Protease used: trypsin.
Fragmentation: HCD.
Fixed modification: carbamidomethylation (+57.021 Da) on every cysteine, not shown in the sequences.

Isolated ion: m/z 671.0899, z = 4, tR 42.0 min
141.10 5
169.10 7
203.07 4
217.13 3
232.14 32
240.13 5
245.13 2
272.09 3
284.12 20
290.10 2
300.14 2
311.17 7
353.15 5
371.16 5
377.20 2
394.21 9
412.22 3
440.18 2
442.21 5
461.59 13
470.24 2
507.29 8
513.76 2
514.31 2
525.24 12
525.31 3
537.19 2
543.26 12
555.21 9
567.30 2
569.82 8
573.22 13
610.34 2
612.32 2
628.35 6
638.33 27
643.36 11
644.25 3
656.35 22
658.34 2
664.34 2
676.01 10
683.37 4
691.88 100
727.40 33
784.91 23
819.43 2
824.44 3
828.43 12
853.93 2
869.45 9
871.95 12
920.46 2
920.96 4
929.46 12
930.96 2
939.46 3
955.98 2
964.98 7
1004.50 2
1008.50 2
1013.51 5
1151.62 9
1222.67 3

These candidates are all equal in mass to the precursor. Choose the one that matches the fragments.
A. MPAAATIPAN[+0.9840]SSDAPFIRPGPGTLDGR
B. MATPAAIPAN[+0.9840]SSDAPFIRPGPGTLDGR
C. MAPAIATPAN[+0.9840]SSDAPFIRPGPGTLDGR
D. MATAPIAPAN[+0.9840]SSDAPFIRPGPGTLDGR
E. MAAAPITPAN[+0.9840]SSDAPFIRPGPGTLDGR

Best fit: A
b and y ions that find a matching peak: 20 for A, 18 for B, 18 for C, 17 for D and 18 for E.

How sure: 0.98
Fragment assignments: 691.88 (y13++), 727.40 (y14++), 232.14 (y2), 638.33 (b7-H2O), 784.91 (y15++), 656.35 (b7), 284.12 (internal PAN[+0.9840]), 573.22 (internal PAN[+0.9840]SSD), 461.59 (y13+++), 828.43 (y16++), 929.46 (y18++), 871.95 (y17++), 543.26 (b6), 643.36 (y12++), 676.01 (y20+++), 869.45 (y9), 569.82 (y11++), 964.98 (y19++), 311.17 (internal PAAA), 169.10 (internal PA), 628.35 (a7), 1013.51 (y20++), 141.10 (internal PA-CO), 371.16 (internal PAN[+0.9840]S), 442.21 (b5), 240.13 (internal PAA), 683.37 (y13-NH3++), 920.96 (y18-NH3++), 203.07 (internal N[+0.9840]S), 824.44 (b9), 939.46 (b10), 272.09 (internal N[+0.9840]SS-H2O), 217.13 (internal PF-CO), 412.22 (internal PAAAT), 525.31 (internal PAAATI), 1004.50 (y20-H2O++), 290.10 (internal N[+0.9840]SS), 920.46 (y18-H2O++), 245.13 (internal PF), 300.14 (b3), 514.31 (internal PFIR), 819.43 (y16-H2O++)